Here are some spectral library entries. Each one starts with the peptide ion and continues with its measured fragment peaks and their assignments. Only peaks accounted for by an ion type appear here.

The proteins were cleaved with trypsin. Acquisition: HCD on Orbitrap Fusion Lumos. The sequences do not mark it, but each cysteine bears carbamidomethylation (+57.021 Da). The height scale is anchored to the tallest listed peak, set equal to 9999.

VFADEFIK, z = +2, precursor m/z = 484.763
m=120.08 h=8461 = imm(F)
m=129.10 h=5400 = y1-H2O
m=130.09 h=2632 = y1-NH3
m=147.11 h=4421 = y1
m=219.15 h=7880 = a2
m=247.15 h=1598 = b2
m=260.20 h=2119 = y2
m=316.12 h=3352 = internal-ADE
m=392.15 h=1817 = internal-DEF
m=407.27 h=1564 = y3
m=463.19 h=4392 = internal-FADE
m=536.31 h=1898 = y4
m=651.34 h=2125 = y5
m=722.38 h=9999 = y6
m=869.45 h=5668 = y7
Probability correct: 99%

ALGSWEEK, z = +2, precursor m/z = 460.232
m=129.10 h=9618 = y1-H2O
m=130.09 h=2042 = y1-NH3
m=147.11 h=4550 = y1
m=157.13 h=7734 = a2
m=159.09 h=1727 = imm(W)
m=185.13 h=1393 = b2
m=258.15 h=1844 = y2-H2O
m=276.16 h=1351 = y2
m=387.19 h=1484 = y3-H2O
m=405.20 h=1025 = y3
m=717.33 h=1123 = y6-H2O
m=735.34 h=9999 = y6
Probability correct: 98%

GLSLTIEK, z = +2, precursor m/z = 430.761
m=129.10 h=2519 = y1-H2O
m=130.09 h=1019 = y1-NH3
m=143.12 h=9999 = a2
m=147.11 h=2673 = y1
m=171.11 h=2334 = b2
m=240.14 h=1428 = b3-H2O
m=258.15 h=3056 = b3
m=276.16 h=2514 = y2
m=284.16 h=1520 = internal-SLT-H2O
m=302.17 h=1639 = internal-SLT
m=389.24 h=1516 = y3
m=490.29 h=3093 = y4
m=603.37 h=1090 = y5
m=690.41 h=6269 = y6
Probability correct: 99%

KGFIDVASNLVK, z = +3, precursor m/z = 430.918
m=120.08 h=3797 = imm(F)
m=129.10 h=3744 = y1-H2O
m=130.09 h=2720 = y1-NH3
m=147.11 h=3323 = y1
m=158.09 h=3076 = b3-H2O^2
m=246.18 h=9402 = y2
m=273.12 h=2858 = internal-ASN
m=315.17 h=5151 = internal-SNL
m=327.20 h=2306 = internal-NLV
m=333.20 h=1674 = b3
m=386.21 h=2085 = internal-ASNL
m=414.24 h=5739 = y8-H2O^2
m=418.28 h=1806 = a4
m=446.28 h=3074 = b4
m=560.35 h=6375 = y5
m=561.31 h=9999 = b5
m=631.38 h=7074 = y6
m=660.38 h=3446 = b6
Probability correct: 90%

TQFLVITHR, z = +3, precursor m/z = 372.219
m=120.08 h=9999 = imm(F)
m=175.12 h=3957 = y1
m=230.11 h=2169 = b2
m=312.18 h=1254 = y2
m=413.23 h=2776 = y3
m=526.31 h=2539 = y4
m=625.38 h=1824 = y5
Probability correct: 99%